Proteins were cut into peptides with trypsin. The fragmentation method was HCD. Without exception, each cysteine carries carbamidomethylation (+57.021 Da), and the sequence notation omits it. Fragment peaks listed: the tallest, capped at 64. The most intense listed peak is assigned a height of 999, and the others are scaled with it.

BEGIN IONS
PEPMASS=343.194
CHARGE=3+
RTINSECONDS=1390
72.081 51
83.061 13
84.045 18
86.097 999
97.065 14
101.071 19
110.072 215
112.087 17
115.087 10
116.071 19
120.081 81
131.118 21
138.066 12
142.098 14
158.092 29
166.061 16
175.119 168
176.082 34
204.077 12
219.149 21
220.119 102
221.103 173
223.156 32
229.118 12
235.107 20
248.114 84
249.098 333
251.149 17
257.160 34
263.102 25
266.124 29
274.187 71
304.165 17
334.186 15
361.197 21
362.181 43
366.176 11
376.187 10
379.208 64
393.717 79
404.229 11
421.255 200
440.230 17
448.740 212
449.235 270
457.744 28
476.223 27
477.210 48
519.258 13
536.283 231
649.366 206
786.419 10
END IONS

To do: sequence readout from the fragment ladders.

Charge 3+ and m/z 343.194 put the neutral mass of the precursor at 1026.560 Da.

The y series is read from the C-terminus and starts from water plus a proton (19.018):
y1 175.119: +156.101 = R
y2 274.187: +99.068 = V
y3 421.255: +147.068 = F
y4 536.283: +115.028 = D
y5 649.366: +113.083 = L/I
y6 786.419: +137.053 = H
Gap between the last y ion and the whole peptide (MH+): 241.15 = a gap (could be L/I + Q, in either order)

From these steps alone: {241.15}HLDFVR. Read L as L or I.

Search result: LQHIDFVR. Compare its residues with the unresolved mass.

The gap of 241.15 is LQ, calculated 241.143.
Peptide mass: 1026.561 Da (calculated).

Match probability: 99%
Assigned peaks:
  72.08 V immonium
  84.05 Q-NH3 immonium
  86.10 L/I immonium
  101.07 Q immonium
  110.07 H immonium
  112.09 R-NH3 immonium
  120.08 F immonium
  158.09 y1-NH3
  175.12 y1
  223.16 internal HI-CO
  229.12 internal ID
  235.11 internal DF-CO
  251.15 internal HI
  257.16 y2-NH3
  263.10 internal DF
  266.12 internal QH
  274.19 y2
  304.17 b5(2+)
  361.20 b3-H2O
  362.18 b3-NH3
  366.18 internal HID
  376.19 internal IDF
  379.21 b3
  393.72 y6(2+)
  404.23 y3-NH3
  421.26 y3
  448.74 y7-H2O(2+)
  449.24 y7-NH3(2+)
  457.74 y7(2+)
  519.26 y4-NH3
  536.28 y4
  649.37 y5
  786.42 y6